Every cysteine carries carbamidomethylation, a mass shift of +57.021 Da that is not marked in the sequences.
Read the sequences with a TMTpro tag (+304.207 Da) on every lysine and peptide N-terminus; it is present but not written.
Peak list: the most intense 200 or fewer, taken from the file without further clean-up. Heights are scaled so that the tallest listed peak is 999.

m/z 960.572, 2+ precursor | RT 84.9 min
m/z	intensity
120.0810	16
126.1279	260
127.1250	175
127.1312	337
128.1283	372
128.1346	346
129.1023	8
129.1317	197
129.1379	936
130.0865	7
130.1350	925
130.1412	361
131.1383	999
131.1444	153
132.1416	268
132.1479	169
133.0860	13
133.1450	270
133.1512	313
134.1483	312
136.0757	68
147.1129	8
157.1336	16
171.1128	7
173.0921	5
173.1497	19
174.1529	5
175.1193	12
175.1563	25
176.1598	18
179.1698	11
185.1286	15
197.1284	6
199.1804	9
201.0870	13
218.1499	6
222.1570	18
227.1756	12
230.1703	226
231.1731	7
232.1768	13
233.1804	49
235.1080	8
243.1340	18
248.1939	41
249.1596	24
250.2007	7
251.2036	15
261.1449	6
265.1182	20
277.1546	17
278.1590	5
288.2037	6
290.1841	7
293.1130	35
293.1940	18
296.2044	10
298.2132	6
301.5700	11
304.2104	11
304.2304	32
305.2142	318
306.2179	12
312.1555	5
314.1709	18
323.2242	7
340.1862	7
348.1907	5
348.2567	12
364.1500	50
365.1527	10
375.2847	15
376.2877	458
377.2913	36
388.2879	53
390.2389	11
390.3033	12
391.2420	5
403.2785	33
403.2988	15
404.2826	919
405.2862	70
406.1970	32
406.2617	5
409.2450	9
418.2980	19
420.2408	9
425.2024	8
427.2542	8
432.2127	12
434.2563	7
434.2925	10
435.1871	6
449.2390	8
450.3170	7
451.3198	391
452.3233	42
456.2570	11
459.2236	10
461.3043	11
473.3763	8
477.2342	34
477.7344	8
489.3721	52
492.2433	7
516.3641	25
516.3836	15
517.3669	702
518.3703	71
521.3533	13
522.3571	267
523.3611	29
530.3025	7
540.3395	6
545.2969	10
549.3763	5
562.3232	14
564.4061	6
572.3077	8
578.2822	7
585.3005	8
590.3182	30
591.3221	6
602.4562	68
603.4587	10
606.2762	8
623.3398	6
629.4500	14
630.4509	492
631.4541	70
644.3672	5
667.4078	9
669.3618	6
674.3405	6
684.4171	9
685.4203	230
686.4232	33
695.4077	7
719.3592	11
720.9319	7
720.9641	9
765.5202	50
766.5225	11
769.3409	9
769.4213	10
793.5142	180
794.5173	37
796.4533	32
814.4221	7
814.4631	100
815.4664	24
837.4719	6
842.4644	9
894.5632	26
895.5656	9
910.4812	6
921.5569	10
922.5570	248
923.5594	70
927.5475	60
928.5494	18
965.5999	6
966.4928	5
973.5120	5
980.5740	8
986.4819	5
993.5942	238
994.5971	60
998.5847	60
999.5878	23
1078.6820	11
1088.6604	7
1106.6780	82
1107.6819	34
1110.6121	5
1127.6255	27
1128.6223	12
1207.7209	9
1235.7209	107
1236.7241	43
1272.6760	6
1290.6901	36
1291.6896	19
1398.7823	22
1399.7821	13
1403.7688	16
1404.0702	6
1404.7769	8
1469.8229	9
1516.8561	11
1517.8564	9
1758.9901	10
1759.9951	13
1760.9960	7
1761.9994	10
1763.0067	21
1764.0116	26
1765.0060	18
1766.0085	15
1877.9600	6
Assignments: y1 451.3198, y2 522.3571, y3 685.4203, y4 814.4631, y5 927.5475, y6 998.5847, y7 1127.6255, y8 1290.6901, y9 1403.7688, y10 1516.8561, b1 404.2826, b2 517.3669, b3 630.4509, b4 793.5142, b5 922.5570, b6 993.5942, b7 1106.6780, b8 1235.7209, b9 1398.7823, b10 1469.8229, y1-NH3 434.2925, y3-H2O 667.4078, y4-H2O 796.4533, y6-H2O 980.5740, y8-H2O 1272.6760, b7-H2O 1088.6604, a1 376.2877, a2 489.3721, a3 602.4562, a4 765.5202, a5 894.5632, a6 965.5999, a7 1078.6820, a8 1207.7209, int AL-CO 157.1336, int EA-CO 173.0921, int AL 185.1286, int LL-CO 199.1804, int EA 201.0870, int LL 227.1756, int YA 235.1080, int LE 243.1340, int LY-CO 249.1596, int YE-CO 265.1182, int LY 277.1546, int YE 293.1130, int EAL 314.1709, int YEA 364.1500, int LLY 390.2389, int LYE 406.1970, int LYEA 477.2342, immonium Y 136.0757, cleaved tag 305.2142, reporter ion 126.1279, reporter ion 127.1250, reporter ion 127.1312, reporter ion 128.1283, reporter ion 128.1346, reporter ion 129.1317, reporter ion 129.1379, reporter ion 130.1350, reporter ion 130.1412, reporter ion 131.1383, reporter ion 131.1444, reporter ion 132.1416, reporter ion 132.1479, reporter ion 133.1450, reporter ion 133.1512, reporter ion 134.1483, int LY iso1 278.1590, cleaved tag iso1 306.2179, int YEA iso1 365.1527, a1 iso1 377.2913, int LLY iso1 391.2420, b1 iso1 405.2862, y1 iso1 452.3233, b2 iso1 518.3703, y2 iso1 523.3611, a3 iso1 603.4587, b3 iso1 631.4541, y3 iso1 686.4232, a4 iso1 766.5225, b4 iso1 794.5173, y4 iso1 815.4664, a5 iso1 895.5656, b5 iso1 923.5594, y5 iso1 928.5494, b6 iso1 994.5971, y6 iso1 999.5878, b7 iso1 1107.6819, y7 iso1 1128.6223, b8 iso1 1236.7241, y8 iso1 1291.6896, b9 iso1 1399.7821, y9 iso1 1404.7769, y10 iso1 1517.8564
Proposed sequence: VLLYEALEYAK
Chance of being right: 99%
Modified residues: only the fixed ones | Molecular formula: C79[13C]14H148N14[15N]4O24 | Backbone bonds with an ion: 10 of 10 | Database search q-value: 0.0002 | Protein: Regulator of microtubule dynamics protein 1 (Rmdn1, Q4G069) | Location: 141-151 | Observed mass: 1919.129 Da | Residues the ladder does not order: none

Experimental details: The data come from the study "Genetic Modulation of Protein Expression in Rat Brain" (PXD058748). Sample: Rattus norvegicus. Sample details: material: whole brain. Digestion of the proteins employed trypsin. Note that the data were acquired on Orbitrap Fusion with HCD fragmentation.